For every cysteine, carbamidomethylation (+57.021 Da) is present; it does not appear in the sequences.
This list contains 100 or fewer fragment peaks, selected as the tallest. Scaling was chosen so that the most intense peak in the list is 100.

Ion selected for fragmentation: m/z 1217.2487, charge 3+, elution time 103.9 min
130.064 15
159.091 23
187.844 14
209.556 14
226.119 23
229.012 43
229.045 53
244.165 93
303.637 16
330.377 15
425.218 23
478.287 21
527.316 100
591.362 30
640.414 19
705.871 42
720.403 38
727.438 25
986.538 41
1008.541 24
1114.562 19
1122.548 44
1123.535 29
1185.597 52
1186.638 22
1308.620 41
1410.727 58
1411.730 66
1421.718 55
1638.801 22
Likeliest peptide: HVIQIESAEDWLSEEATDADPQAQGAMSLPSVPK (0.90)
Monoisotopic mass: 3648.7254 Da
Precursor mass error: -0.3 ppm
Share of listed intensity explained: 69%
Bond coverage: 12 of 33
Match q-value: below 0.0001
Neutral mass: 3648.724 Da
Order not fixed by the main ion series: H1-Q4, S7-D10, S13-D20, P21-Q24, G25-M27, P30-V32, P33-K34
Fragment assignments: 244.165 y2 | 527.316 y5 | 640.414 y6 | 727.438 y7 | 986.538 y10 | 1410.727 y14 | 705.871 y14^2+ | 478.287 b4 | 591.362 b5 | 720.403 b6 | 1122.548 b10 | 1308.620 b11 | 1421.718 b12 | 226.119 PQ internal | 425.218 PQAQ internal | 159.091 immonium W | 1411.730 y14 13C

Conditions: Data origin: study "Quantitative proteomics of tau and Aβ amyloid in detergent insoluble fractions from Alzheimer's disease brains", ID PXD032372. The sample material stems from Homo sapiens. Conditions of this sample: material: frontal cortex; clinical group: Alzheimer's disease. Digestion of the proteins employed trypsin. Fragmentation was carried out by HCD, with Orbitrap Eclipse as the instrument.